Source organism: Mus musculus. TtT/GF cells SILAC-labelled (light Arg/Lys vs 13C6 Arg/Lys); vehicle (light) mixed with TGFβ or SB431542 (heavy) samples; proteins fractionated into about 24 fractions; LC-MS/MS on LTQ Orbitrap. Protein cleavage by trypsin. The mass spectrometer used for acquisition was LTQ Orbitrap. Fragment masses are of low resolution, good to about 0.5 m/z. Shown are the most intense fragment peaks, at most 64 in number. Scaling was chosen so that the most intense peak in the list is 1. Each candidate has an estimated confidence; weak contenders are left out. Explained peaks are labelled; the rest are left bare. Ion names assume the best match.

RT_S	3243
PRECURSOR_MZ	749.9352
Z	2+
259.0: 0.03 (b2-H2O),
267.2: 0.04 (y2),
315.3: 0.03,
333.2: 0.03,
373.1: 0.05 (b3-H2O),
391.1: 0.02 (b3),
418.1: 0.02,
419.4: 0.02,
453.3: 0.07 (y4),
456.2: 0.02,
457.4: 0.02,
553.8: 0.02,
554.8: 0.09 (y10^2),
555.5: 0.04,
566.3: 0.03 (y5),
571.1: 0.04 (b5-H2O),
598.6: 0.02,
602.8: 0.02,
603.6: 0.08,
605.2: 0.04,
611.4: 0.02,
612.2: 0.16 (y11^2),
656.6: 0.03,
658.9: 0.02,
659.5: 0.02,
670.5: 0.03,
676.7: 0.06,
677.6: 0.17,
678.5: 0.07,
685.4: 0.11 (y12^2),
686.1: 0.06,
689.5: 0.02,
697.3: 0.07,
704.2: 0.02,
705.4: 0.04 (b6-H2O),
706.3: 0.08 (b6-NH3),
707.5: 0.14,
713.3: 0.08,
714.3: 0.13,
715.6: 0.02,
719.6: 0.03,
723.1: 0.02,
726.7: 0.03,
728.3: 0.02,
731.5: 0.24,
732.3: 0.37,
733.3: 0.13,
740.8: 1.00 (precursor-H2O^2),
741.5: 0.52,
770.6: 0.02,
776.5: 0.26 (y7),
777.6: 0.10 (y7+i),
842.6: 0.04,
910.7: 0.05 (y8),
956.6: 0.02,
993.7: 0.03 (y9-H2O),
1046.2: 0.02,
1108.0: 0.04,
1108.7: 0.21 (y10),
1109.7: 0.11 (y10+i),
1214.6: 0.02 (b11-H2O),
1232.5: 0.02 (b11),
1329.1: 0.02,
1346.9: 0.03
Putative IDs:
1. EFNPTK(+6)PLLSVNK(+6), 99%
Molecular formula: C56[13C]12H111N17O20; Theoretical neutral mass: 1497.8594 Da; Cleavages seen: 8 of 12; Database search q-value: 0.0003; Protein match: Ataxin-2-like protein (Atxn2l, Q7TQH0); Observed mass: 1497.856 Da